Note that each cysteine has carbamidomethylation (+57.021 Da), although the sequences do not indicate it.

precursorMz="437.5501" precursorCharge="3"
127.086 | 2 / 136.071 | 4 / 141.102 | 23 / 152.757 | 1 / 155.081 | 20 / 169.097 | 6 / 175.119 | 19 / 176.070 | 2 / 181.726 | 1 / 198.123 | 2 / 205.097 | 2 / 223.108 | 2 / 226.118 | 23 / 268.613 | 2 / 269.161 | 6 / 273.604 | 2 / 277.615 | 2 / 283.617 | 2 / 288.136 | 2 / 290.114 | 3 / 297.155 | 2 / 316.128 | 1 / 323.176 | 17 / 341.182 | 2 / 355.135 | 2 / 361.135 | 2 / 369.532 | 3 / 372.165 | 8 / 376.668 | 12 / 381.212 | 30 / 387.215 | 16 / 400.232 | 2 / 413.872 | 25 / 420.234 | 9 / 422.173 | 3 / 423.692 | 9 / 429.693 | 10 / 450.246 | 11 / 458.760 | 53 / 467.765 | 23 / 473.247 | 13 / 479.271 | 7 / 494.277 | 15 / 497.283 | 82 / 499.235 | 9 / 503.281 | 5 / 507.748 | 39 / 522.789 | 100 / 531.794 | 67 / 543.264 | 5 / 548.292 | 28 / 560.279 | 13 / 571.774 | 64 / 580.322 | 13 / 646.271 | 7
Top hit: APGAPPRS[Phospho]PPQR
Assignment confidence: 99%
Modifications: phosphorylation on S8 | Precursor error: -0.6 ppm | Intensity explained: 63% | Bond coverage: 7 of 11 | Protein match: Isoform 3 of Na(+)/H(+) exchange regulatory cofactor NHE-RF2 (NHERF2, Q15599-3) | Stretches of unproven order: P5-S8, P10-Q11
Explained peaks: 522.79: y10-H3PO4²⁺, 497.28: y4, 571.77: y10²⁺, 458.76: y8-H3PO4²⁺, 507.75: y8²⁺, 413.87: y11³⁺, 226.12: b3, 141.10: a2, 155.08: int. PG, 175.12: y1, 494.28: y9-H3PO4²⁺, 473.25: b6-H2O, 499.24: y8-NH3²⁺, 479.27: y4-H2O, 646.27: y5-H2O, 269.16: a4, 169.10: b2, 543.26: y9²⁺, 297.16: b4, 400.23: y3, 127.09: int. PG-CO, 198.12: a3

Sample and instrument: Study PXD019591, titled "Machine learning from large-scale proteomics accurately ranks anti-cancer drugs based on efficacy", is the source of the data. The biological source of the sample is Homo sapiens. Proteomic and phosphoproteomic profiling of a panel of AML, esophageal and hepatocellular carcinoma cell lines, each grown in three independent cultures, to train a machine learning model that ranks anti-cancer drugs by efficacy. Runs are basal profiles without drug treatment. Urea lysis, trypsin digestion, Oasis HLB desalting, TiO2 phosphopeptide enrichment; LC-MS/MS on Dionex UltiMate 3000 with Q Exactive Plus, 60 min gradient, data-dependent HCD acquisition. Experimental condition: material: cancer cell line. For digestion, trypsin was used. Acquisition was done on Q Exactive Plus.